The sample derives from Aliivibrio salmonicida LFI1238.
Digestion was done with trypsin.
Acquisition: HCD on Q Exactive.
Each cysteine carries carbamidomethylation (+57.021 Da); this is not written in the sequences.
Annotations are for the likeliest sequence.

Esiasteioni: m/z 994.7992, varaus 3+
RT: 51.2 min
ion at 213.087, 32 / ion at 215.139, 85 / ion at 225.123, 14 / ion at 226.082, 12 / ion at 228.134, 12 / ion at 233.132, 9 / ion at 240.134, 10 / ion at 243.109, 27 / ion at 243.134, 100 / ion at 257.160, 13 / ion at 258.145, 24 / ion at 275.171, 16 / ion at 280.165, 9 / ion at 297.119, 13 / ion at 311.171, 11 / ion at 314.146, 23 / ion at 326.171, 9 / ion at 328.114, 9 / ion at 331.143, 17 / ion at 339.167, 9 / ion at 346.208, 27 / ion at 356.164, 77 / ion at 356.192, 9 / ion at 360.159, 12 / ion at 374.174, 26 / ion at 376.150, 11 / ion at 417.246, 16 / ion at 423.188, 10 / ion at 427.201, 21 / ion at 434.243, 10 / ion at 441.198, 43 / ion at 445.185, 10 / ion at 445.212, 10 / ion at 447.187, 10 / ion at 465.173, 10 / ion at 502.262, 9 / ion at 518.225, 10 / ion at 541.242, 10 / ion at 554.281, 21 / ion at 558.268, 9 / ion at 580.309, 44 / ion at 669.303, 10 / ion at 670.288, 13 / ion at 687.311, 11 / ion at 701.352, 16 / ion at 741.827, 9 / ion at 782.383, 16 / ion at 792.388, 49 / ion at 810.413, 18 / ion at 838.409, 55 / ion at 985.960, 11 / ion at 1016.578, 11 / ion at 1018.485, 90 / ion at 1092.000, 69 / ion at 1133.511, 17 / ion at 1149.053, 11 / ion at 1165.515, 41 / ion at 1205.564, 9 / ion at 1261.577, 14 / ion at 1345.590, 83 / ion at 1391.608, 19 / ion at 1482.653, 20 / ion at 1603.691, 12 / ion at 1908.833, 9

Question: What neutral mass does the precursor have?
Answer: In daltons, 2981.376, from (m/z − 1.00728) × 3.

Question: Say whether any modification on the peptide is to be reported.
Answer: No, there is none to report.

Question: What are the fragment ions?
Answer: 275.171 -> y2 +QK | 346.208 -> y3 +A | 417.246 -> y4 +A | 580.309 -> y5 +Y | 792.388 -> y7 +PD | 1018.485 -> y9 +PE | 1133.511 -> y10 +D | 1345.590 -> y12 +PD | 1482.653 -> y13 +H | 741.827 -> y13++ | 985.960 -> y17++ | 1092.000 -> y19++ +PD | 1205.564 -> y21++ +NI | 243.134 -> b2 +EL | 374.174 -> b3 +M | 445.212 -> b4 +A | 687.311 -> b6 +QN | 257.160 -> y2-H2O | 258.145 -> y2-NH3 | 339.167 -> y6-H2O++ | 225.123 -> b2-H2O | 356.164 -> b3-H2O | 427.201 -> b4-H2O | 669.303 -> b6-H2O | 670.288 -> b6-NH3 | 782.383 -> b7-H2O | 215.139 -> a2 | 213.087 -> internal PD | 228.134 -> internal NI | 243.109 -> internal QN | 314.146 -> internal AQN | 326.171 -> internal IPD | 328.114 -> internal PDD | 331.143 -> internal MAQ | 356.192 -> internal QNI | 376.150 -> internal PDY | 441.198 -> internal PDLD | 445.185 -> internal MAQN | 447.187 -> internal PDYA | 465.173 -> internal HPDD | 518.225 -> internal PDYAA | 554.281 -> internal PDLDL | 701.352 -> internal PDLDLF

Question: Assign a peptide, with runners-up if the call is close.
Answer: {"ELMAQNIPDLDLFHPDDPEPDYAAQK": "99%"}

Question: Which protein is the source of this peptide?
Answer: Protein PmbA (Protein TldE) (pmbA, B6EM96), residues 111 to 136.

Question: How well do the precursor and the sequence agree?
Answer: Theoretical m/z = 994.7990, thus error = +0.2 ppm.

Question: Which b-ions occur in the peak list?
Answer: b2, b3, b4 and b6.